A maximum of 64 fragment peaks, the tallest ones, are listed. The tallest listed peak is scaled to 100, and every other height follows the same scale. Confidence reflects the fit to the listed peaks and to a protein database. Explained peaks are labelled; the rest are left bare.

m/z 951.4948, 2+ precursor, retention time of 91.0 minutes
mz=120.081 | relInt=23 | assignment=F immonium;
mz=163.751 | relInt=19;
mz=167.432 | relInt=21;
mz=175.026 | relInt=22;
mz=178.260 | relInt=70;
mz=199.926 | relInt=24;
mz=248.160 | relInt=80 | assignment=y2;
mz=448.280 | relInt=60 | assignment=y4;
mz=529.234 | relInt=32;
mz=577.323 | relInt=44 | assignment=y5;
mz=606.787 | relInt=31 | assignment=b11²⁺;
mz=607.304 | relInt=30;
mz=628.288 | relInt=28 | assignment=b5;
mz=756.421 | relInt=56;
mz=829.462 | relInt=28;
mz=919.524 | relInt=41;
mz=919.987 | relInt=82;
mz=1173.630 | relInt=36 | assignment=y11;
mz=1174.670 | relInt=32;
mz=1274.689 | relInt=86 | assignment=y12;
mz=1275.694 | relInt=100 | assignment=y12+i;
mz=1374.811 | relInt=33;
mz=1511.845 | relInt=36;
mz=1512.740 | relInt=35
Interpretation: FPM(ox)HVTAVQNAIESITK, 0.75; FPM(ox)HVTAARNAIESITK, 0.10
Observed mass: 1900.975 Da

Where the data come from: Sample conditions: organism: Saccharomyces cerevisiae. enzyme=trypsin. Fragmented using HCD.